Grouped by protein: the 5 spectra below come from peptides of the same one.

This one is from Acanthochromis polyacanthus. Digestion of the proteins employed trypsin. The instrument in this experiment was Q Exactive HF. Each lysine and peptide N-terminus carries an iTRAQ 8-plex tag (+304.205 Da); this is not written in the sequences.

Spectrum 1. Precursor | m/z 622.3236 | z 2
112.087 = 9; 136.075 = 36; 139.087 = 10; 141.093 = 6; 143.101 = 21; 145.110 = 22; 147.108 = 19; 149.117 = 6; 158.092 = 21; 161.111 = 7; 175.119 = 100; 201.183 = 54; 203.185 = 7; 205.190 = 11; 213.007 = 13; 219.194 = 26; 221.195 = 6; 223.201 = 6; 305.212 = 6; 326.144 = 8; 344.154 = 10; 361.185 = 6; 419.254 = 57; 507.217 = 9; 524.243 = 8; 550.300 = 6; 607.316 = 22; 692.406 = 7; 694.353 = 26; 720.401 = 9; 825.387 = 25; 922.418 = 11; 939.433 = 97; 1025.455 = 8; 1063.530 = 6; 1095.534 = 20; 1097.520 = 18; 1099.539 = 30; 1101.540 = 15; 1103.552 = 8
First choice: NMGLYGER (confidence 99%)
Peak identities: 175.119 y1, 361.185 y3, 524.243 y4, 694.353 y6, 825.387 y7, 419.254 b1, 550.300 b2, 607.316 b3, 720.401 b4, 158.092 y1-NH3, 344.154 y3-NH3, 507.217 y4-NH3, 692.406 a4, 112.087 imm(R-NH3), 136.075 imm(Y), 305.212 tag ion

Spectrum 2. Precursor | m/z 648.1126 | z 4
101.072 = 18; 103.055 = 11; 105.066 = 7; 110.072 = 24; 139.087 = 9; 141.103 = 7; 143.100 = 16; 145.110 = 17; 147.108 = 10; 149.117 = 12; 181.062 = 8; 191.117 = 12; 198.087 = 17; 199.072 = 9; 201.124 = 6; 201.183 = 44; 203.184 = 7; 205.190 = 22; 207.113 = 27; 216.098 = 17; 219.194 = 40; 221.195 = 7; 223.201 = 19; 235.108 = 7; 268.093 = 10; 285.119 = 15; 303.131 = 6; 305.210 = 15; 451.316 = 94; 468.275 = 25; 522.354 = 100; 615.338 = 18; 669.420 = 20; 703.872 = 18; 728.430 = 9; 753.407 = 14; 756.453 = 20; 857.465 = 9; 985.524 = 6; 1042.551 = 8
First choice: YFIEQGHNIVLSQSFAK (confidence 99%)
Peak identities: 451.316 y1, 522.354 y2, 669.420 y3, 756.453 y4, 468.275 b1, 615.338 b2, 728.430 b3, 857.465 b4, 985.524 b5, 1042.551 b6, 703.872 b9++, 753.407 b10++, 198.087 int. SQ-H2O, 201.124 int. LS, 207.113 int. SF-CO, 216.098 int. SQ, 235.108 int. SF, 285.119 int. SQS-H2O, 303.131 int. SQS, 101.072 imm(Q), 110.072 imm(H), 305.210 tag ion

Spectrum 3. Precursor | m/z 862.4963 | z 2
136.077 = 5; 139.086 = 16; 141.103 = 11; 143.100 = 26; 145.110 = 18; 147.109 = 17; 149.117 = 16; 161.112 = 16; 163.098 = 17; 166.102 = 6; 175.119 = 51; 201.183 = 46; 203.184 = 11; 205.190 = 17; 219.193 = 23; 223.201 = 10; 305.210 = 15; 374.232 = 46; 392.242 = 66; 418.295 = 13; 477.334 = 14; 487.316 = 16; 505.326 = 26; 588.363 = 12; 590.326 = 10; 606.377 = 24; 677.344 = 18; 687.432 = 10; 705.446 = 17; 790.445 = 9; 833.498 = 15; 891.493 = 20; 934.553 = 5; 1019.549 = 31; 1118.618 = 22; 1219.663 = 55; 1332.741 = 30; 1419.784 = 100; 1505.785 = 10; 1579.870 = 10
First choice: SITVQTISGTGSLR (confidence 99%)
Peak identities: 175.119 y1, 590.326 y6, 790.445 y8, 891.493 y9, 1019.549 y10, 1118.618 y11, 1219.663 y12, 1332.741 y13, 392.242 b1, 505.326 b2, 606.377 b3, 705.446 b4, 833.498 b5, 934.553 b6, 487.316 b2-H2O, 588.363 b3-H2O, 687.432 b4-H2O, 477.334 a2, 305.210 tag ion

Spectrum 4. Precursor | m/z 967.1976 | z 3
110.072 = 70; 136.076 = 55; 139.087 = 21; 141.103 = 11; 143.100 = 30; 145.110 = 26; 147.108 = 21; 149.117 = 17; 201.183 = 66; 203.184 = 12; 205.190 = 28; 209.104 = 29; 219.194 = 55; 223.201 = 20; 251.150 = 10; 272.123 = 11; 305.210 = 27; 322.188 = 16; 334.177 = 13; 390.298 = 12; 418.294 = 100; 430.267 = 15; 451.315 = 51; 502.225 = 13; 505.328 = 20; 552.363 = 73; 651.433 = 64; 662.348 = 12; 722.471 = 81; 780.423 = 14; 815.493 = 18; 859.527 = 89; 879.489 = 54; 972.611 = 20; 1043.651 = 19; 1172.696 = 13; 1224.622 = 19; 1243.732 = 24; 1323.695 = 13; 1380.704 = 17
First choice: ISM(+15.99)AGVSSGNVGYLAEAIHAVTK (confidence 99%)
Peak identities: 451.315 y1, 552.363 y2, 651.433 y3, 722.471 y4, 859.527 y5, 430.267 y5++, 972.611 y6, 1043.651 y7, 1172.696 y8, 1243.732 y9, 418.294 b1, 505.328 b2, 780.423 b5, 879.489 b6, 1224.622 b10, 1323.695 b11, 1380.704 b12, 815.493 b6-CH4SO, 390.298 a1, 209.104 int. HA, 251.150 int. IH, 272.123 int. AEA, 322.188 int. AIH, 334.177 int. GYL, 110.072 imm(H), 136.076 imm(Y), 305.210 tag ion

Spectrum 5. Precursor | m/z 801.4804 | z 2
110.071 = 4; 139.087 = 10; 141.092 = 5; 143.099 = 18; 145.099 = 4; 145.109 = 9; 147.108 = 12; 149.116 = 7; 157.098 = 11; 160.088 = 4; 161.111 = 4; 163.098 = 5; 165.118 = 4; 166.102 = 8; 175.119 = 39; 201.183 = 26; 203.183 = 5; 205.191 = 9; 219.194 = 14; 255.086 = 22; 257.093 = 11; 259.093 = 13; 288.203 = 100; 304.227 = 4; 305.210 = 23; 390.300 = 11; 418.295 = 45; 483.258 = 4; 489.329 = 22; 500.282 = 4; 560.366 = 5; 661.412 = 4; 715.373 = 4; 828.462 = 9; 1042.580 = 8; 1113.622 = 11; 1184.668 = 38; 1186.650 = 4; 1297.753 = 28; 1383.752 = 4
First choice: IAATILNTPDLR (confidence 99%)
Peak identities: 175.119 y1, 288.203 y2, 500.282 y4, 715.373 y6, 828.462 y7, 1042.580 y9, 1113.622 y10, 1184.668 y11, 418.295 b1, 489.329 b2, 560.366 b3, 661.412 b4, 483.258 y4-NH3, 1297.753 b10-NH3, 390.300 a1, 305.210 tag ion

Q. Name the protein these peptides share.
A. Aspartate aminotransferase (A0A3Q1GDW7).

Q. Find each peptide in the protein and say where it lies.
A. SITVQTISGTGSLR (124-137), YFIEQGHNIVLSQSFAK (261-277), NMGLYGER (278-285), IAATILNTPDLR (324-335), ISMAGVSSGNVGYLAEAIHAVTK (406-428).

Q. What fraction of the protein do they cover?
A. Sequence coverage: 74/428 residues, 17%.